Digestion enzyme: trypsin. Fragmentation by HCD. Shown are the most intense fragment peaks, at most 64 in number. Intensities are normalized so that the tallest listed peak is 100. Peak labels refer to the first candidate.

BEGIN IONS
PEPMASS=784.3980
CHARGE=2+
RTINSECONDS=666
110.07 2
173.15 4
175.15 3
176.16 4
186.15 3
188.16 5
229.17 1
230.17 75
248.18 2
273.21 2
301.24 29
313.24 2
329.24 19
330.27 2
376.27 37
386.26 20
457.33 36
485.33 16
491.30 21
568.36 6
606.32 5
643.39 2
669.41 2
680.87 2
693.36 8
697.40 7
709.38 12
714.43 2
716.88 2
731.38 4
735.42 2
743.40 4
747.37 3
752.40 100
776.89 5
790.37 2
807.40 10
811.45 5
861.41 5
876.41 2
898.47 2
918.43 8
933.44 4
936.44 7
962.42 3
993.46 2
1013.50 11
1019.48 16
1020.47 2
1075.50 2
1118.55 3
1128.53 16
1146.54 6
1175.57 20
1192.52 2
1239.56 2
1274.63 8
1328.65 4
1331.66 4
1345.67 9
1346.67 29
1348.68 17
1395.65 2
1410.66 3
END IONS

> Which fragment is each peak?
376.27 = y1, 491.30 = y2, 606.32 = y3, 693.36 = y4, 807.40 = y5, 936.44 = y6, 1239.56 = y9, 329.24 = b1, 386.26 = b2, 485.33 = b3, 1192.52 = b9, 790.37 = y5-NH3, 918.43 = y6-H2O, 1019.48 = y7-CH4SO, 1118.55 = y8-CH4SO, 1175.57 = y9-CH4SO, 568.36 = b4-CH4SO, 697.40 = b5-CH4SO, 743.40 = b5-H2O, 811.45 = b6-CH4SO, 898.47 = b7-CH4SO, 1013.50 = b8-CH4SO, 1128.53 = b9-CH4SO, 301.24 = a1, 457.33 = a3, 752.40 = parent-CH4SO^2, 230.17 = intact tag

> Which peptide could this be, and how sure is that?
* [TMT6plex]-VGVM[Oxidation]ENSDDK[TMT6plex] 0.99